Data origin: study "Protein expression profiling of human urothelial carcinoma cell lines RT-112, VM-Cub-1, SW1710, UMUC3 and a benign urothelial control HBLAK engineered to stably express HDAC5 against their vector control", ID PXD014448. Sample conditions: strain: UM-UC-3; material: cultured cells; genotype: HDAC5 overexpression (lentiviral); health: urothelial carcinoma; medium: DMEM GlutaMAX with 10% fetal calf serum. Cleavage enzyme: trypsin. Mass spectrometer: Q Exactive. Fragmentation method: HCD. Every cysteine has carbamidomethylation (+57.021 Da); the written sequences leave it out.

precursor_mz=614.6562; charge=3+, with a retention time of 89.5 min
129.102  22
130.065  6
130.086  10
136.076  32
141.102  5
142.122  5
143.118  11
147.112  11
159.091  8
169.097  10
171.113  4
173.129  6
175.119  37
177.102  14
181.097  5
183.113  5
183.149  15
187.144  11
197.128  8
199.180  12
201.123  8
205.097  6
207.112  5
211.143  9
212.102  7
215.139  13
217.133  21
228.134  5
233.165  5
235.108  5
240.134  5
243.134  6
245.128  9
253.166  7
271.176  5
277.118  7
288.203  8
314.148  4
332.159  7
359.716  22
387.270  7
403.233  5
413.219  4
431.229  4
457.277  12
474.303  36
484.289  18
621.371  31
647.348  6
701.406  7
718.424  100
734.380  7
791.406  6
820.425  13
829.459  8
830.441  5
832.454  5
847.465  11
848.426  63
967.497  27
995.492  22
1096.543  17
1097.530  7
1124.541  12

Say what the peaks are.
y1 +R	175.119
y2 +L	288.203
y3 +V	387.270
y4 +S	474.303
y5 +F	621.371
y6 +P	718.424
y6++	359.716
y7 +E	847.465
b4	484.289
b5 +Y	647.348
b6 +S	734.380
b7 +G	791.406
b8 +G	848.426
b9 +F	995.492
b10 +E	1124.541
y2-NH3	271.176
y4-NH3	457.277
y6-NH3	701.406
y7-H2O	829.459
y7-NH3	830.441
b2-NH3	253.166
a8	820.425
a9	967.497
a10	1096.543
internal GF-CO	177.102
internal GF	205.097
internal FS-CO	207.112
internal PF-CO	217.133
internal FS	235.108
internal PF	245.128
internal FE	277.118
internal PFS-H2O	314.148
internal PFS	332.159
internal PFSV	431.229
imm Y	136.076

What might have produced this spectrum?
LRVDYSGGFEPFSVLR (near certain, 99%)